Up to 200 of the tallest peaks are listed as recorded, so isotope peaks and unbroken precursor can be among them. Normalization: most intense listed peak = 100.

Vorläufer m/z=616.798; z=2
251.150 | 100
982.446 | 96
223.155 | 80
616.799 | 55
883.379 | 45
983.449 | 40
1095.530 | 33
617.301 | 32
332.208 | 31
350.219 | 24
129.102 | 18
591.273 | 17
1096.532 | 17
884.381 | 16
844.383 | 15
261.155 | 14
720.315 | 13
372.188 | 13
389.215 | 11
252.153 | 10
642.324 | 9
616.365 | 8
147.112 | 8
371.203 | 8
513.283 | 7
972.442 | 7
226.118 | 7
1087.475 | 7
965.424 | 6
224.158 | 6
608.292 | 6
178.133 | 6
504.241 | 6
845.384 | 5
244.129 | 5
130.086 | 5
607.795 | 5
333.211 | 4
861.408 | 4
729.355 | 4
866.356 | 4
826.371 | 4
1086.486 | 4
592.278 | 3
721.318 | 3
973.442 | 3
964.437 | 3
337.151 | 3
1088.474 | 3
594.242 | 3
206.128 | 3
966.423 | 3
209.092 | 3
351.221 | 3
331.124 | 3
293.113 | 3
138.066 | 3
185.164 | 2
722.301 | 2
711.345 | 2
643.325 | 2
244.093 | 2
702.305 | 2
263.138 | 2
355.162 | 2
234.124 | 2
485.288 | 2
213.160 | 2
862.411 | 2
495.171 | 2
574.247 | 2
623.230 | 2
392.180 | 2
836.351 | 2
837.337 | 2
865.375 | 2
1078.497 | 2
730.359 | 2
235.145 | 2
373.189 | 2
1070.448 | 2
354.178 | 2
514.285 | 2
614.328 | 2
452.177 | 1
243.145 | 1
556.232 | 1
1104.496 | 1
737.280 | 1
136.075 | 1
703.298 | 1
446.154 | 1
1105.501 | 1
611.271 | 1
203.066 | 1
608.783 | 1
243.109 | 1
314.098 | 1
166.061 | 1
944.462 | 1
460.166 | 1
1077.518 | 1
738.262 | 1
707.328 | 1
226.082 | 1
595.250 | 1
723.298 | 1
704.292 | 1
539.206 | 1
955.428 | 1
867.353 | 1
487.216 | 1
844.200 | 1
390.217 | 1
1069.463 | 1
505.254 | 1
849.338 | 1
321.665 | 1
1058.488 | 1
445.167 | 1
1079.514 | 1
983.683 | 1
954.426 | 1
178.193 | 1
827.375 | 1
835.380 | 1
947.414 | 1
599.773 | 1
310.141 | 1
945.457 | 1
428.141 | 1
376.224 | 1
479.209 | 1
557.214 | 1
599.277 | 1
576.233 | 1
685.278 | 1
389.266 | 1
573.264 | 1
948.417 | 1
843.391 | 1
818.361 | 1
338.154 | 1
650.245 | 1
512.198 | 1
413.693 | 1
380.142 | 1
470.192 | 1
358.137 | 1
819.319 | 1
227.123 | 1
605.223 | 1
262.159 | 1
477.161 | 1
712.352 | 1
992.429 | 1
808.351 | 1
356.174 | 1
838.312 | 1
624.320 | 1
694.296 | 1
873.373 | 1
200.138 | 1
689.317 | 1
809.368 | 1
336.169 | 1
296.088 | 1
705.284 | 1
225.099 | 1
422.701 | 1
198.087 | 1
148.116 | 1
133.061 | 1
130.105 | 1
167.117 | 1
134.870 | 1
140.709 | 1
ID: HLVYESDQNK
Conf.: secure
Calculated monoisotopic mass: 1231.5833 Da | Matched intensity: 88% | Cleavages seen: 9 of 9 | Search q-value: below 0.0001 | Taxon: Homo sapiens | Precursor neutral mass: 1231.581 Da | Stretches of unproven order: none
Fragment ions: 147.112 [y1], 261.155 [y2], 389.215 [y3], 504.241 [y4], 591.273 [y5], 720.315 [y6], 883.379 [y7], 982.446 [y8], 1095.530 [y9], 251.150 [b2], 350.219 [b3], 513.283 [b4], 642.324 [b5], 321.665 [b5²⁺], 729.355 [b6], 844.383 [b7], 972.442 [b8], 1086.486 [b9], 129.102 [y1-H2O], 130.086 [y1-NH3], 243.145 [y2-H2O], 244.129 [y2-NH3], 371.203 [y3-H2O], 372.188 [y3-NH3], 487.216 [y4-NH3], 573.264 [y5-H2O], 574.247 [y5-NH3], 702.305 [y6-H2O], 865.375 [y7-H2O], 866.356 [y7-NH3], 964.437 [y8-H2O], 965.424 [y8-NH3], 1077.518 [y9-H2O], 1078.497 [y9-NH3], 332.208 [b3-H2O], 624.320 [b5-H2O], 711.345 [b6-H2O], 356.174 [b6-H2O²⁺], 826.371 [b7-H2O], 413.693 [b7-H2O²⁺], 954.426 [b8-H2O], 1069.463 [b9-NH3], 223.155 [a2], 485.288 [a4], 614.328 [a5], 1058.488 [a9], 607.795 [precursor-H2O²⁺], 616.799 [precursor²⁺], 185.164 [int(LV-CO)], 203.066 [int(SD)], 213.160 [int(LV)], 235.145 [int(VY-CO)], 243.109 [int(QN)], 244.093 [int(DQ)], 263.138 [int(VY)], 293.113 [int(YE)], 331.124 [int(SDQ)], 358.137 [int(DQN)], 376.224 [int(LVY)], 380.142 [int(YES)], 392.180 [int(VYE)], 445.167 [int(SDQN)], 460.166 [int(ESDQ)], 495.171 [int(YESD)], 136.075 [imm Y], 130.105 [y1-H2O iso1], 148.116 [y1 iso1], 224.158 [a2 iso1], 252.153 [b2 iso1], 262.159 [y2 iso1], 333.211 [b3-H2O iso1], 351.221 [b3 iso1], 373.189 [y3-NH3 iso1], 390.217 [y3 iso1], 514.285 [b4 iso1], 592.278 [y5 iso1], 608.292 [precursor-H2O²⁺ iso1], 617.301 [precursor²⁺ iso1], 643.325 [b5 iso1], 712.352 [b6-H2O iso1], 721.318 [y6 iso1], 730.359 [b6 iso1], 827.375 [b7-H2O iso1], 845.384 [b7 iso1], 867.353 [y7-NH3 iso1], 884.381 [y7 iso1], 955.428 [b8-H2O iso1], 966.423 [y8-NH3 iso1], 973.442 [b8 iso1], 983.449 [y8 iso1], 1096.532 [y9 iso1]

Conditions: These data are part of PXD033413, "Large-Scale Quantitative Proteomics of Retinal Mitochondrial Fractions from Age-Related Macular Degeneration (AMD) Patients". The sample was prepared from Homo sapiens. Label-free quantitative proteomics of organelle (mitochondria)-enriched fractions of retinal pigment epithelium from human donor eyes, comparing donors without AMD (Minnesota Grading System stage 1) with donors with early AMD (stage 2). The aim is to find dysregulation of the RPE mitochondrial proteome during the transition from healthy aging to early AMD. Experimental condition: material: retinal pigment epithelium, organelle-enriched fraction; clinical group: no AMD (Minnesota Grading System stage 1). Proteins were cut into peptides with trypsin. The instrument in this experiment was Orbitrap Fusion Lumos.